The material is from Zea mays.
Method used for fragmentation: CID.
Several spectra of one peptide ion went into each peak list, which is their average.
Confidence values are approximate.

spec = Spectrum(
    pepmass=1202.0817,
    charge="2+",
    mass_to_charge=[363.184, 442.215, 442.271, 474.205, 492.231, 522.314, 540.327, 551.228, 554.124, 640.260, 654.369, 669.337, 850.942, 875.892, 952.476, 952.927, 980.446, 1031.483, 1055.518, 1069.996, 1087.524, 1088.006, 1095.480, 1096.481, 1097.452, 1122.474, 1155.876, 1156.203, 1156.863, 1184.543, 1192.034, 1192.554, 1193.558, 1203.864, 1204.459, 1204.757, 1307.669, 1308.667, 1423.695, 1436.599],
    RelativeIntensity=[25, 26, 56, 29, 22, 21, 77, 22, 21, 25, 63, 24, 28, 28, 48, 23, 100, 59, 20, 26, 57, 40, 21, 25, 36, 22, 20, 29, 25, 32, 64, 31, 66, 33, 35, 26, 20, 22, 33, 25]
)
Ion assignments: [(363.184, "y3 +SEK"), (492.231, "y4 +E"), (980.446, "y8"), (1095.480, "y9 +D"), (1031.483, "y19²⁺"), (1088.006, "y20²⁺ +L"), (540.327, "b5"), (654.369, "b6 +N"), (1308.667, "b13"), (1423.695, "b14 +D"), (474.205, "y4-H2O"), (522.314, "b5-H2O"), (1192.554, "b12-NH3"), (1193.558, "parent-NH3²⁺"), (1096.481, "y9 iso1")]
Putative IDs:
1. EVLVVNPSGAN[+0.9840]QVDPDYLESEK | weak
2. EVLVVNPSGANQ[+0.9840]VDPDYLESEK | very weak
3. EVLVVN[+0.9840]PSGANQVDPDYLESEK | very weak
The site of the modification is ambiguous.